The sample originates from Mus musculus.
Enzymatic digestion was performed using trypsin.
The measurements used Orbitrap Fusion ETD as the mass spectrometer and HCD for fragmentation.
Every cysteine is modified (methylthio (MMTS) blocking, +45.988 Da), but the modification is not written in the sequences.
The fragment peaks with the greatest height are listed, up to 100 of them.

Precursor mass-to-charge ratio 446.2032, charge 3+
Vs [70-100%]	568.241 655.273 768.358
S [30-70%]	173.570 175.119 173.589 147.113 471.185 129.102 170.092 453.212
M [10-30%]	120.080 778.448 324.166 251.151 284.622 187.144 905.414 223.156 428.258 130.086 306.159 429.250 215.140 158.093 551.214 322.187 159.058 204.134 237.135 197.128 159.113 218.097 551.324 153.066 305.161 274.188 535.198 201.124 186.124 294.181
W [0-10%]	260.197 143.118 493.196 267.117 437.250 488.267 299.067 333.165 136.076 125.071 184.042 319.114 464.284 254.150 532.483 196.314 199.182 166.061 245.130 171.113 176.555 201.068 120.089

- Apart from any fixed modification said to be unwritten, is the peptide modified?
  Modifications to report: none.

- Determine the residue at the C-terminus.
  Residue: arginine (R).

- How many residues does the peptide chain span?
  11 residues in total.

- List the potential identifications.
  #1 NMSVHLSPCFR (prob. 99%)

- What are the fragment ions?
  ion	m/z
immonium F	120.080
y1-NH3	158.093
y1	175.119
int LS	201.124
a2	218.097
int HL-CO	223.156
int VH	237.135
int HL	251.151
y4 2+	284.622
y2-NH3	305.161
int SVH-H2O	306.159
y2	322.187
int SVH	324.166
int SVHL	437.250
y7 2+	453.212
y3	471.185
y4-NH3	551.214
y4	568.241
y5	655.273
y6	768.358
y7	905.414